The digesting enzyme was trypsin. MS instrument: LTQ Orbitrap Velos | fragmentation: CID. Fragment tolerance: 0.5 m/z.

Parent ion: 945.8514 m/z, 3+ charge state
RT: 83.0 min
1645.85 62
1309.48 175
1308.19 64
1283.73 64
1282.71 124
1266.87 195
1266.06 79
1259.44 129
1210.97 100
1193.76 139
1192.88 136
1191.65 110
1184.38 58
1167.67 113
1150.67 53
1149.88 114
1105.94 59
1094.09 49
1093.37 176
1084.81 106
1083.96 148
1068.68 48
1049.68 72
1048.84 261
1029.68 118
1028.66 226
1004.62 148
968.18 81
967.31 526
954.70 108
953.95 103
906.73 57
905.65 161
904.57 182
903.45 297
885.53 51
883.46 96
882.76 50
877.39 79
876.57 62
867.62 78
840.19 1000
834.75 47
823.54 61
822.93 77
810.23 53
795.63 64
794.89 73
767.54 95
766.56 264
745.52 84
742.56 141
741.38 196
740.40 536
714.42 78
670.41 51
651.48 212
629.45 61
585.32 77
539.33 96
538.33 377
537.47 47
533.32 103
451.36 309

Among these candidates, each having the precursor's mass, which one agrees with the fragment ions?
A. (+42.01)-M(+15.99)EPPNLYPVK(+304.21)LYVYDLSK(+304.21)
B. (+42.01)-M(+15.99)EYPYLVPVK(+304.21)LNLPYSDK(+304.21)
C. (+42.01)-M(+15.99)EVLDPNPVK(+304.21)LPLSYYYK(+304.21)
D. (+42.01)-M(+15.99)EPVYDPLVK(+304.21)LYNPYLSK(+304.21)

Result: A, (+42.01)-M(+15.99)EPPNLYPVK(+304.21)LYVYDLSK(+304.21).

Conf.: 0.99
Peaks accounted for: 451.36 y1; 538.33 y2; 539.33 y2 isotope; 651.48 y3; 740.40 b6; 741.38 b6 isotope; 766.56 y4; 767.54 y4 isotope; 822.93 b11++; 840.19 y16+++; 885.53 b7-H2O; 903.45 b7; 953.95 b13++; 967.31 y11++; 1028.66 y6; 1029.68 y6 isotope; 1048.84 y12++; 1093.37 b15++; 1149.88 b16++; 1191.65 y7; 1210.97 y15++; 1259.44 y16++